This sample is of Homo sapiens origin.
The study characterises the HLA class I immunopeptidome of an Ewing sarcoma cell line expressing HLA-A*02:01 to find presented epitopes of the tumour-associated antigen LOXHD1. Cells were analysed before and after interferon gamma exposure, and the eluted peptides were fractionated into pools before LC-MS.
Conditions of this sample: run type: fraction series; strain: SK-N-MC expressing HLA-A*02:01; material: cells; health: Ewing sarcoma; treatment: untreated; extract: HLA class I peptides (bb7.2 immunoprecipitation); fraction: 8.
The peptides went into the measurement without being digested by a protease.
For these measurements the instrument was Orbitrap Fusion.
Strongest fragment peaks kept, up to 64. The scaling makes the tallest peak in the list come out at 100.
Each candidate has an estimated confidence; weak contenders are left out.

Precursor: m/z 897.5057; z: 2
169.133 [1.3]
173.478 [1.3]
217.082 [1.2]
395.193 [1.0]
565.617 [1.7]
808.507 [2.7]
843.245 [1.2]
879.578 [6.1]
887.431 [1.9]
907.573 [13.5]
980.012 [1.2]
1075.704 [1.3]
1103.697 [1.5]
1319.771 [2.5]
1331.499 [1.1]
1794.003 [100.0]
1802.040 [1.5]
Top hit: PVRVVSIGVPVSELLDD
Confidence in the match: high
Mods: none
Formula: C80H136N20O26
Calculated mass: 1792.9935 Da
Mass error: +1.9 ppm
Intensity explained: 93%
Bond coverage: 4 of 16
Source protein: Alanine--tRNA ligase, cytoplasmic (AARS1, P49588)
Residues: 693-709
Organism: Homo sapiens
Precursor neutral mass: 1792.997 Da
Annotation: y8 = 887.431 | b8 = 808.507 | b9 +V = 907.573 | b11 +PV = 1103.697 | b13 +SE = 1319.771 | a2 = 169.133 | a9 = 879.578 | a11 = 1075.704 | precursor = 1794.003